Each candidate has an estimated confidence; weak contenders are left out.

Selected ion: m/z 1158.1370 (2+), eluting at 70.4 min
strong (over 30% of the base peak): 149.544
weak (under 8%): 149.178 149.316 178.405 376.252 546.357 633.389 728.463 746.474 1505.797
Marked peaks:
376.252 b1 +[TMTpro]-A
546.357 b3 +VA
633.389 b4 +S
746.474 b5 +L
1505.797 y10-CH4SO
728.463 b5-H2O
Best match: [TMTpro]-AVASLPPEQMFELM[Oxidation]K[TMTpro], low / [TMTpro]-AVASLPPEQM[Oxidation]FELMK[TMTpro], very low
Positional isomers that this scan does not fully resolve.
Measured neutral mass: 2314.259 Da

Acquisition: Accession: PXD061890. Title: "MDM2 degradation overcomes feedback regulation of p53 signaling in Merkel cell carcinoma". The sample originates from Homo sapiens. Protease for the digest: trypsin. Fragmentation: HCD; instrument: Orbitrap Fusion Lumos.